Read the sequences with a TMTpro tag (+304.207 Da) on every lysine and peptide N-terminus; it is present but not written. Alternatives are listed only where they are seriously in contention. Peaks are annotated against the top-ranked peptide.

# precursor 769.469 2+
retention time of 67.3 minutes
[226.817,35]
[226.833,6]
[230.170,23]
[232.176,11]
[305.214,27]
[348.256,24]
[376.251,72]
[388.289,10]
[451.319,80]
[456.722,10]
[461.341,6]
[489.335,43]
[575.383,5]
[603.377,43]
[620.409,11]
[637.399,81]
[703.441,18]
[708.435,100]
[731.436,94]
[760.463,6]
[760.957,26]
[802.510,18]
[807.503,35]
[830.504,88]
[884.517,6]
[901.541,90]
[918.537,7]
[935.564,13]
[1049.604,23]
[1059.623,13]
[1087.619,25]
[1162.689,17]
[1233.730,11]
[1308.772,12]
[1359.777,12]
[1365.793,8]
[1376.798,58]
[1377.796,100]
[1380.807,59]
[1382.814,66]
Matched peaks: y1 +K (451.32) | y2 +W (637.40) | y3 +A (708.44) | y4 +V (807.50) | y5 +Q (935.56) | y6 +N (1049.60) | y7 +L (1162.69) | b1 +A (376.25) | b2 +L (489.34) | b3 +N (603.38) | b4 +Q (731.44) | b5 +V (830.50) | b6 +A (901.54) | b7 +W (1087.62) | y5-NH3 (918.54) | b6-NH3 (884.52) | a1 (348.26) | a2 (461.34) | a3 (575.38) | a4 (703.44) | a5 (802.51) | a7 (1059.62) | precursor-H2O^2 (760.46) | precursor-NH3^2 (760.96) | intact tag (305.21)
Ranking:
1. ALNQVAWK [99%]
Modifications: only the fixed ones; Monoisotopic mass: 1536.9273 Da; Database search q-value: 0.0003

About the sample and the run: Sample from Bdellovibrio bacteriovorus HD100. Recorded for this sample: strain: HD100 and K-12 MG1655; material: cell pellet; genotype: wild type; medium: Ca/HEPES buffer. Digestion protease: trypsin. Instrument = Orbitrap Fusion Lumos.